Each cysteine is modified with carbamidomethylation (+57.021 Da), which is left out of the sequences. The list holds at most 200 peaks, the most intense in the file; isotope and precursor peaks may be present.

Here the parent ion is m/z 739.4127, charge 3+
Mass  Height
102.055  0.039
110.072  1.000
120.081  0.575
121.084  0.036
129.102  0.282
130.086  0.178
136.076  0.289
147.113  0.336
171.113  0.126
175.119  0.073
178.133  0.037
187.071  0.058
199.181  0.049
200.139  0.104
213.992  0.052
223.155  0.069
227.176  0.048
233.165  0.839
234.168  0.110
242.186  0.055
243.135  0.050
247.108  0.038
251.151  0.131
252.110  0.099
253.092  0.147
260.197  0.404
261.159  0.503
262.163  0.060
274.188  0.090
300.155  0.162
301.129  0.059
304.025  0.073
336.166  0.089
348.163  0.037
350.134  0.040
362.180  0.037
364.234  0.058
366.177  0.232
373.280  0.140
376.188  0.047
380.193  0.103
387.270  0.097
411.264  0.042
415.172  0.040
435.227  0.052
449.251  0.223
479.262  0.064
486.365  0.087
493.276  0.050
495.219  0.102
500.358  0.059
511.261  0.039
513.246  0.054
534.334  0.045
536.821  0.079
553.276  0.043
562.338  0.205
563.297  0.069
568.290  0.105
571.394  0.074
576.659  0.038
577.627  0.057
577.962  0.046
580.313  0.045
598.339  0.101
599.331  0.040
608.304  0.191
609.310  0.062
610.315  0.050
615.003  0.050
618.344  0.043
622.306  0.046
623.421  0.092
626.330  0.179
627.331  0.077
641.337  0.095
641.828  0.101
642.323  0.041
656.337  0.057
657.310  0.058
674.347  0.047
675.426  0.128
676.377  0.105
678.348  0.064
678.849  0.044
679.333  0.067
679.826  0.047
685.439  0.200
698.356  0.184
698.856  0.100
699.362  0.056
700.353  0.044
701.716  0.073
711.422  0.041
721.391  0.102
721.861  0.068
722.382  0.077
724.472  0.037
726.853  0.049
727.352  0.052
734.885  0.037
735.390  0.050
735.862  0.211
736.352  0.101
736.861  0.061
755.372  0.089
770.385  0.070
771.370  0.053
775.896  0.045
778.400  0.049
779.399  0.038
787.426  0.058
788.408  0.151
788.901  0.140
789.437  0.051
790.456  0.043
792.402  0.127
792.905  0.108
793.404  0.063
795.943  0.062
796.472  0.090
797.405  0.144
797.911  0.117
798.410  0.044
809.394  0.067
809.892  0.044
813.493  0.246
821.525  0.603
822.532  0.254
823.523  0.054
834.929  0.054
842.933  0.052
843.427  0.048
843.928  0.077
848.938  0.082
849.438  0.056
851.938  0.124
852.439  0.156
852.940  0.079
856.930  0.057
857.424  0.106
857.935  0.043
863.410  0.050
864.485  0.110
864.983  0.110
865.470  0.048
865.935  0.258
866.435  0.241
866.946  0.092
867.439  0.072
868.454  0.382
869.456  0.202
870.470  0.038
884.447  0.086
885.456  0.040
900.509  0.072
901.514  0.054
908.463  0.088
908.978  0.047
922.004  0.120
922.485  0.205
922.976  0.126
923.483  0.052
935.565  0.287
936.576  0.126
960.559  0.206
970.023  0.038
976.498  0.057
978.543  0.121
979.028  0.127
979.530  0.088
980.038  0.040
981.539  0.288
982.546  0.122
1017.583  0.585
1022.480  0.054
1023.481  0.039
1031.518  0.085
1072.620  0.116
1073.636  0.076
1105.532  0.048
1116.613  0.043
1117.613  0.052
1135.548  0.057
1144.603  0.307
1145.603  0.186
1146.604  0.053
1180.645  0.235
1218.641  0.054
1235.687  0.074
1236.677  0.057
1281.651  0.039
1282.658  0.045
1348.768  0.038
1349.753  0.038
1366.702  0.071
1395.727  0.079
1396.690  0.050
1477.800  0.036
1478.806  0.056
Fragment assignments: 102.055 -> imm E | 110.072 -> imm H | 120.081 -> imm F | 121.084 -> imm F isotope | 129.102 -> y1-H2O | 130.086 -> y1-NH3 | 136.076 -> imm Y | 147.113 -> y1 | 199.181 -> internal-LI-CO | 223.155 -> internal-HL-CO | 227.176 -> internal-LI | 233.165 -> a2 | 234.168 -> a2 isotope | 242.186 -> y2-H2O | 243.135 -> internal-LE | 251.151 -> internal-HL | 252.110 -> internal-HN | 253.092 -> internal-DH | 260.197 -> y2 | 261.159 -> b2 | 262.163 -> b2 isotope | 301.129 -> internal-YH | 336.166 -> internal-PTH | 362.180 -> internal-HLE-H2O | 364.234 -> internal-HLI | 366.177 -> internal-IDH | 373.280 -> y3 | 376.188 -> internal-FID | 380.193 -> internal-HLE | 411.264 -> y7++ | 415.172 -> internal-YHN | 449.251 -> internal-PTHL | 479.262 -> internal-IDHL | 486.365 -> y4 | 493.276 -> internal-HLEI | 495.219 -> internal-DHLE | 513.246 -> internal-FIDH | 536.821 -> y9++ | 562.338 -> internal-PTHLI | 615.003 -> y15+++ | 618.344 -> y10++ | 623.421 -> y5 | 626.330 -> b5 | 627.331 -> b5 isotope | 641.337 -> b10++ | 698.356 -> b11++ | 698.856 -> b11++ isotope | 699.362 -> b11++ 2nd isotope | 701.716 -> y17+++ | 724.472 -> y6 | 788.408 -> b13-H2O++ | 797.405 -> b13++ | 797.911 -> b13++ isotope | 798.410 -> b13++ 2nd isotope | 821.525 -> y7 | 822.532 -> y7 isotope | 856.930 -> b14-H2O++ | 857.424 -> b14-NH3++ | 864.485 -> y14++ | 864.983 -> y14++ isotope | 865.935 -> b14++ | 866.435 -> b14++ isotope | 868.454 -> b7 | 869.456 -> b7 isotope | 922.004 -> y15++ | 922.485 -> b15++ | 935.565 -> y8 | 936.576 -> y8 isotope | 970.023 -> b16-H2O++ | 978.543 -> y16++ | 979.028 -> b16++ | 979.530 -> b16++ isotope | 980.038 -> b16++ 2nd isotope | 981.539 -> b8 | 982.546 -> b8 isotope | 1072.620 -> y9 | 1116.613 -> a9 | 1117.613 -> a9 isotope | 1144.603 -> b9 | 1145.603 -> b9 isotope | 1146.604 -> b9 2nd isotope | 1235.687 -> y10 | 1281.651 -> b10 | 1282.658 -> b10 isotope | 1348.768 -> y11
Sequence: LFIDHLEIYHNPTHLILK
ID confidence: 99%
Formula: C106H162N26O26 | Precursor error: +0.4 ppm | Explained intensity: 60% | Bonds covered: 16 of 17 | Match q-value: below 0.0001 | Protein match: Beta sliding clamp (dnaN, A0AAI8QI88) | Organism: Helicobacter cinaedi | Precursor neutral mass: 2215.216 Da
Likely interfering peptide: LGEYGFQNALIVR (2+, m/z 740.40): 171.113 -> b2 | 175.119 -> y1 | 274.188 -> y2 | 300.155 -> b3 | 387.270 -> y3 | 500.358 -> y4 | 571.394 -> y5 | 685.439 -> y6 | 813.493 -> y7 | 960.559 -> y8 | 1017.583 -> y9 | 1180.645 -> y10 | 1366.702 -> y12

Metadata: The sample was prepared from Helicobacter cinaedi CCUG 18818 = ATCC BAA-847. The sample: strain: ATCC BAA-847. The protein sample was treated with trypsin for digestion. The instrument was Q Exactive HF.